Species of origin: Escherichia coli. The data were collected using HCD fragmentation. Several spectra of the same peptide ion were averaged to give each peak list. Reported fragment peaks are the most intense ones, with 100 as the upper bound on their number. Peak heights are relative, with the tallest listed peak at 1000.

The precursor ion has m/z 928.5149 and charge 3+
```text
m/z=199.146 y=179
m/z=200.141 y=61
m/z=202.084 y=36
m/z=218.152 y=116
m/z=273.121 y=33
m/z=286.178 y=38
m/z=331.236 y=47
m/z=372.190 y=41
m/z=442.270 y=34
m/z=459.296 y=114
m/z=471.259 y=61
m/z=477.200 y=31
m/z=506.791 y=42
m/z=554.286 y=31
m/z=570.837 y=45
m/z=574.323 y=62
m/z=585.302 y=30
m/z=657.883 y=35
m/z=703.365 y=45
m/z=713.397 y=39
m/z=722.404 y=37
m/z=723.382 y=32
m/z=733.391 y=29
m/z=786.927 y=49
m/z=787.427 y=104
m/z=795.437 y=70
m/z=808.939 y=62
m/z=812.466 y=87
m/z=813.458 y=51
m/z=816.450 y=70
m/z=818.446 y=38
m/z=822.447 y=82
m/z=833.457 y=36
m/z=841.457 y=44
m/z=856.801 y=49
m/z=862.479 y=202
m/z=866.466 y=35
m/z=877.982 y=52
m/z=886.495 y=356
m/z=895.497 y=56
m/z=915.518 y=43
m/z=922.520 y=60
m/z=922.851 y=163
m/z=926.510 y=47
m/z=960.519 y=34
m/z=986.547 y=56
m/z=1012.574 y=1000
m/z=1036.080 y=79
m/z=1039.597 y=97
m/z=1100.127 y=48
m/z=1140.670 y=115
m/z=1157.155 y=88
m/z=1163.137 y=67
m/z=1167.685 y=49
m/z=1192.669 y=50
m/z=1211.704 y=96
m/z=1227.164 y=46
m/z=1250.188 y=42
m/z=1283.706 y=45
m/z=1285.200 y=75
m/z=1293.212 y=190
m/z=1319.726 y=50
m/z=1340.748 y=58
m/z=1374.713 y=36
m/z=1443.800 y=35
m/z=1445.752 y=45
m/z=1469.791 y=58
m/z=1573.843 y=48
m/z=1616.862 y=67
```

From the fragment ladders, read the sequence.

The 3+ precursor ion, m/z 928.5149, has neutral mass 2782.523 Da.

We read the y series from the C-terminus, starting from water plus a proton (19.018):
y2 218.152: +199.134 = perhaps A + K (order unknown)
y3 331.236: +113.084 = L/I
y4 459.296: +128.060 = Q
y5 574.323: +115.027 = D
y6 703.365: +129.042 = E
y7 816.450: +113.085 = L/I
y8 915.518: +99.068 = V
y9 1012.574: +97.056 = P
y10 1140.670: +128.096 = K
y11 1211.704: +71.034 = A
y12 1340.748: +129.044 = E
y13 1469.791: +129.043 = E
y14 1616.862: +147.071 = F
Last y -> MH+ (whole peptide): 1166.67 = an unassigned stretch

b series, read from the N-terminus, beginning at a proton (1.007):
b2 199.146: +198.139 = possibly V + V
b3 286.178: +87.032 = S
b5 471.259: +185.081 = perhaps A + N, or G + Q (order unknown)
b6 585.302: +114.043 = N
b7 713.397: +128.095 = K
b8 812.466: +99.069 = V
b9 926.510: +114.044 = N
b10 1039.597: +113.087 = L/I
b11 1167.685: +128.088 = K
b13 1443.800: +276.115 = perhaps E + F (order unknown)

So far the sequence reads {198.139}S{185.081}NKVNLKFEEAKPVLEDQL{199.134}, with masses in place of the unread parts. Mass does not tell L from I, so L stands for either.

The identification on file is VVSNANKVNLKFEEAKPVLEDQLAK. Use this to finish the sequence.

VV accounts for the 198.139 gap (calc. 198.137).
NA accounts for the 185.081 gap (calc. 185.080).
AK accounts for the 199.134 gap (calc. 199.132).
Peptide mass: 2782.523 Da (calculated).

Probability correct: 99%
Peak identities: 218.152 is y2 +AK, 331.236 is y3 +L, 459.296 is y4 +Q, 574.323 is y5 +D, 703.365 is y6 +E, 816.450 is y7 +L, 915.518 is y8 +V, 1012.574 is y9 +P, 506.791 is y9^2, 1140.670 is y10 +K, 570.837 is y10^2, 1211.704 is y11 +A, 1340.748 is y12 +E, 1469.791 is y13 +E, 1616.862 is y14 +F, 808.939 is y14^2, 986.547 is y17^2 +NLK, 1036.080 is y18^2 +V, 1100.127 is y19^2 +K, 1157.155 is y20^2 +N, 1192.669 is y21^2 +A, 833.457 is y22^3 +N, 1293.212 is y23^2 +S, 862.479 is y23^3, 895.497 is y24^3 +V, 199.146 is b2 +VV, 286.178 is b3 +S, 471.259 is b5 +NA, 585.302 is b6 +N, 713.397 is b7 +K, 812.466 is b8 +V, 926.510 is b9 +N, 1039.597 is b10 +L, 1167.685 is b11 +K, 657.883 is b12^2 +F, 1443.800 is b13 +E, 722.404 is b13^2, 786.927 is b14^2 +E, 822.447 is b15^2 +A, 886.495 is b16^2 +K, 1163.137 is b21^2, 1227.164 is b22^2 +Q, 1283.706 is b23^2 +L, 200.141 is y2-H2O, 442.270 is y4-NH3, 795.437 is b8-NH3, 877.982 is b16-NH3^2, 922.520 is parent-H2O^3, 922.851 is parent-NH3^3, 202.084 is int(SN), 273.121 is int(SNA), 372.190 is int(VSNA), 477.200 is int(FEEA), 554.286 is int(PVLED), 813.458 is b8 13C